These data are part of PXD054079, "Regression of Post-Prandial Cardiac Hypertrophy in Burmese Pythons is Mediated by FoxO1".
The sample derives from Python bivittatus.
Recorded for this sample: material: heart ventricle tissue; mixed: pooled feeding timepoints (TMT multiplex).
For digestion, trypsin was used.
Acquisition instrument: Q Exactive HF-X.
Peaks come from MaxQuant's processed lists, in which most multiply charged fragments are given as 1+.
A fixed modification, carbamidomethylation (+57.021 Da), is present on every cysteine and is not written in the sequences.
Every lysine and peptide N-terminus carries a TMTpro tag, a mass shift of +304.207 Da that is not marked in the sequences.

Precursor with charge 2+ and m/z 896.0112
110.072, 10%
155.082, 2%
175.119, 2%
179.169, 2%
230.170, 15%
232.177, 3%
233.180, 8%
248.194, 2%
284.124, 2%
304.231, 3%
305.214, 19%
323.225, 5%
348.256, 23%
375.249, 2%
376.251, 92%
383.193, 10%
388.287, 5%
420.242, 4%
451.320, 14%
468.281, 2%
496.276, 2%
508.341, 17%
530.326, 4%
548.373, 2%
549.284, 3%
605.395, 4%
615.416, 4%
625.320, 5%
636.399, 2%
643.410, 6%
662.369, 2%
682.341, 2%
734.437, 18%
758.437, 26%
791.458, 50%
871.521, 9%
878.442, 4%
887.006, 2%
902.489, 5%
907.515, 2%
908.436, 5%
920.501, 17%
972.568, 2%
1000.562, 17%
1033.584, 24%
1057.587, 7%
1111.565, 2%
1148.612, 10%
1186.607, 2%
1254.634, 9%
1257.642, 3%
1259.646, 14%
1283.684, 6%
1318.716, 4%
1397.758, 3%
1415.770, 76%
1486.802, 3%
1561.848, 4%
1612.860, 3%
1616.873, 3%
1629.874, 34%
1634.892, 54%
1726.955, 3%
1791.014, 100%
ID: APGLDIEGPEGK
Certainty: high, 99%
Mods: only the fixed ones; Chemical formula: C67[13C]14H133N15[15N]4O25; Bond coverage: 10 of 11; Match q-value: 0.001; Taxon: Python bivittatus
Fragment ions: [(155.08, "PG internal"), (284.12, "EGP internal"), (305.21, "intact tag"), (348.26, "a1"), (376.25, "b1"), (383.19, "PGLD internal"), (451.32, "y1"), (496.28, "PGLDI internal"), (508.34, "y2"), (530.33, "b3"), (615.42, "a4"), (625.32, "PGLDIE internal"), (643.41, "b4"), (734.44, "y4"), (758.44, "b5"), (791.46, "y5"), (871.52, "b6"), (887.01, "precursor-H2O++"), (902.49, "y6-H2O"), (920.50, "y6"), (972.57, "a7"), (1000.56, "b7"), (1033.58, "y7"), (1057.59, "b8"), (1148.61, "y8"), (1283.68, "b10"), (1318.72, "y10"), (1397.76, "y11-H2O"), (1415.77, "y11"), (1791.01, "precursor")]